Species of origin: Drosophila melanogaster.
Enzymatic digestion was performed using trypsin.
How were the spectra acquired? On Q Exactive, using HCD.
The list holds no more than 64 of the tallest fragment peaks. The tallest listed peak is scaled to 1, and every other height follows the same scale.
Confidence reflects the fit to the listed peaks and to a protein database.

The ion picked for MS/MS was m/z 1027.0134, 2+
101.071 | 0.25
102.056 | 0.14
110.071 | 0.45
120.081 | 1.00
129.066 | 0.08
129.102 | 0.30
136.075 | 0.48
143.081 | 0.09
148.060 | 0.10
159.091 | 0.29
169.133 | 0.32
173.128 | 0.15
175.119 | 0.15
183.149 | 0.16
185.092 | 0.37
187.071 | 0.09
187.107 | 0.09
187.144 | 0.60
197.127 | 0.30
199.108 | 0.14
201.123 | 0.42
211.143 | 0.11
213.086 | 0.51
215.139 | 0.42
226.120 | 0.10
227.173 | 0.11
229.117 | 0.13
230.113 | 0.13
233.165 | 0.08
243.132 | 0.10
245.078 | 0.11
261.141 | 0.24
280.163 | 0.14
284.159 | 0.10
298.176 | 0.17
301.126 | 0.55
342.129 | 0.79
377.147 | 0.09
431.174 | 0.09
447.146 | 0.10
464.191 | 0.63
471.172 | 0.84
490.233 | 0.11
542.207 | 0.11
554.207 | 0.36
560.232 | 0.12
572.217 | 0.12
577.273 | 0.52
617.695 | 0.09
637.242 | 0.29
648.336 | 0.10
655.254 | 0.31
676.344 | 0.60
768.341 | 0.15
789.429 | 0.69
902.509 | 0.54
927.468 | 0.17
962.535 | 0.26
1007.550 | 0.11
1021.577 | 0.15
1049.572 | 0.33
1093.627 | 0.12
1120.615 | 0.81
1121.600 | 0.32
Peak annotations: 148.060: y1 +E | 261.141: y2 +I | 301.126: b2 +YH | 464.191: b3 +Y | 577.273: b4 +L | 676.344: b5 +V | 789.429: b6 +L | 902.509: b7 +L | 1049.572: b8 +F | 1120.615: b9 +A | 243.132: y2-H2O | 1021.577: a8 | 342.129: internal PDE | 471.172: internal PDEE | 572.217: internal PDEET | 102.056: imm. E | 110.071: imm. H | 120.081: imm. F | 136.075: imm. Y
Match: YHYLVLLFAPDEETTIE [very high, 99%]
PTMs: none
Precursor error: +1.5 ppm
Backbone bonds with an ion: 10 of 16
Protein: FACT complex subunit Ssrp1 (Ssrp, Q05344)
Measured neutral mass: 2052.012 Da